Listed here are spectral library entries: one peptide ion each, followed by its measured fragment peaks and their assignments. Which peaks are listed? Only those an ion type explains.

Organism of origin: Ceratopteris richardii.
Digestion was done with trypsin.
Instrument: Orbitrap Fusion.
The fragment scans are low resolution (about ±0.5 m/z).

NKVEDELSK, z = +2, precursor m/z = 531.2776
225.2 4 b2-H2O
226.1 13 b2-NH3
234.1 4 y2
243.1 11 b2
342.2 19 b3
347.2 6 y3
453.1 4 b4-H2O
474.2 10 y8 2+
476.3 29 y4
477.3 6 y4 isotope
586.2 20 b5
587.2 5 b5 isotope
591.3 8 y5
702.3 4 y6-H2O
715.4 5 b6
720.3 45 y6
721.3 15 y6 isotope
819.4 100 y7
820.4 23 y7 isotope
828.4 4 b7
915.5 4 b8
How sure: 99%